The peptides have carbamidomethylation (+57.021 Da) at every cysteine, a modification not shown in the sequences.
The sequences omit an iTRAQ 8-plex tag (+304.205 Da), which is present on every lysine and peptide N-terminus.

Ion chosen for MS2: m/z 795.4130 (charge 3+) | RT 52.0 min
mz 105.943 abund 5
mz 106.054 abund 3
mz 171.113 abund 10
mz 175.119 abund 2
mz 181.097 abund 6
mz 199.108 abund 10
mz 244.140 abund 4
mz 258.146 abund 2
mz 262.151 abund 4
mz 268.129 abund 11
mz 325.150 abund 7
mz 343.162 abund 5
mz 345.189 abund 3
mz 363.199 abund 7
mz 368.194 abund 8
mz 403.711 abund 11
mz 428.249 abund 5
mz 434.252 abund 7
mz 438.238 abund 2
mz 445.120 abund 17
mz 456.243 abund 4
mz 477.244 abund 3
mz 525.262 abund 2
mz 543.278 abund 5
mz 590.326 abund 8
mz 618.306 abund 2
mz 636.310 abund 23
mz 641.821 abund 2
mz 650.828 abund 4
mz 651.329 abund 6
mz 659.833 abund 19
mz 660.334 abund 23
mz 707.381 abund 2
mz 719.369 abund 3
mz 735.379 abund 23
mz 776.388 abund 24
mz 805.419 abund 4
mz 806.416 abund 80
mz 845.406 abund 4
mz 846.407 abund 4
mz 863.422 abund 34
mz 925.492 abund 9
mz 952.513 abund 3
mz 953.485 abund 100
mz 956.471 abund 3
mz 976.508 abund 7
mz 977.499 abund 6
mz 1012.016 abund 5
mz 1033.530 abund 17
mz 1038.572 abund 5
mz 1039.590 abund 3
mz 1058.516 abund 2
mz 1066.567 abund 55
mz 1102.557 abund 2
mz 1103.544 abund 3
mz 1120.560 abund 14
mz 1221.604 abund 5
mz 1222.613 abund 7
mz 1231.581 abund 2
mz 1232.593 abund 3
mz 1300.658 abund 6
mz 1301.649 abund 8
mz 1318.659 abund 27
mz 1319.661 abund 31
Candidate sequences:
- ESDVAFIPTSGLSGENLTSR	high
Elemental formula: C95[13C]7H166N27[15N]O37
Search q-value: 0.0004
From protein: HBS1-like protein (Hbs1l, Q6AXM7)
Position in protein: 431-450
Neutral mass: 2383.217 Da
Assigned peaks:
mz,ion
953.485,b6
806.416,b5
1066.567,b7
863.422,y8
1319.661,y13 isotope
1318.659,y13
776.388,y7
735.379,b4
660.334,y13++ isotope
636.310,b3
659.833,y13++
1033.530,y10
1120.560,y11
171.113,int(VA)
199.108,int(PT)
925.492,a6
590.326,y5
1301.649,y13-H2O isotope
434.252,b1
1222.613,y12 isotope
363.199,y3
976.508,y9
181.097,int(PT-H2O)
1300.658,y13-H2O
651.329,y13-H2O++ isotope
977.499,y9 isotope
1221.604,y12
1038.572,a7
343.162,int(PTSG)
543.278,int(PTSGLS)
650.828,y13-H2O++
244.140,y2-H2O
846.407,y8-H2O isotope
845.406,y8-H2O
262.151,y2
456.243,int(PTSGL)
345.189,y3-H2O
1039.590,a7 isotope
719.369,y6
1103.544,y11-NH3
175.119,y1
1102.557,y11-H2O
707.381,a4
618.306,b3-H2O
258.146,int(SGL)

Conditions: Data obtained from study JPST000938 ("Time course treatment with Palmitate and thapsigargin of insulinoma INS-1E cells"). Source organism: Rattus rattus. The sample: material: INS-1E insulinoma cells; strain: INS-1E. Cleaved with trypsin. The measurements used LTQ Orbitrap Velos as the mass spectrometer and HCD for fragmentation.